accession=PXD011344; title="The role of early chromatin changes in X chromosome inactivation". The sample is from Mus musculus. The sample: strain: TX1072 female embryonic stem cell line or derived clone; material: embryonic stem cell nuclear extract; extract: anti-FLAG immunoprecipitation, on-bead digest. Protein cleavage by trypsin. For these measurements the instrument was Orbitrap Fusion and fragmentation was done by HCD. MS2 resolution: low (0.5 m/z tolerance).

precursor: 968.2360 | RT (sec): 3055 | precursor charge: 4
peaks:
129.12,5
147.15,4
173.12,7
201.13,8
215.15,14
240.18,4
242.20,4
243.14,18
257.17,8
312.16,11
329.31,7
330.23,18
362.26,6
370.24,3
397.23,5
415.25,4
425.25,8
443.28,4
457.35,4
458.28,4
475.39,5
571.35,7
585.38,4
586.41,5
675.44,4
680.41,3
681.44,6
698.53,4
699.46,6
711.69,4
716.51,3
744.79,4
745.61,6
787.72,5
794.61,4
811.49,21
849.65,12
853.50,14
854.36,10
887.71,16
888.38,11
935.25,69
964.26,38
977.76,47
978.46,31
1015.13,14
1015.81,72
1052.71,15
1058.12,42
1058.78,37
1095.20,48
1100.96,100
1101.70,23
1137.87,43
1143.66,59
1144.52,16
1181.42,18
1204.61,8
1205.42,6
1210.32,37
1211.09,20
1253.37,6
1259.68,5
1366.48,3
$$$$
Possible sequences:
1. LESLQQQLQAANDARDNAQTSVTQAQQEKAELSQK	99%
Modified residues: none
Calculated mass: 3868.9151 Da
Error: -0.1 ppm
Share of listed intensity explained: 56%
Backbone bonds with an ion: 19 of 34
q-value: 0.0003
Measured neutral mass: 3868.915 Da
Order taken from the database: L1-E2, Q7-L8, R15-Q19, T20-S21, V22-Q24, A25-K29, A30-E31, S33-Q34
Interpreted peaks: y30+++ (1100.96), y26+++ (935.25), y31+++ (1143.66), y27+++ (977.76), y29+++ (1058.12), y33+++ (1210.32), y22+++ (811.49), b2 (243.14), y32+++ (1181.42), b3 (330.23), y24+++ (887.71), a2 (215.15), y23+++ (849.65), b3-H2O (312.16), y16++ (888.38), b4-H2O (425.25), y2-H2O (257.17), b5 (571.35), b6 (699.46), y3 (362.26), b6-H2O (681.44), y21+++ (787.72), y1-H2O (129.12), y11 (1259.68), y4 (475.39), y5-H2O (586.41), b4 (443.28), y4-NH3 (458.28), a4 (415.25), y1 (147.15), y14++ (794.61), y4-H2O (457.35), y6 (675.44), y25++ (1366.48)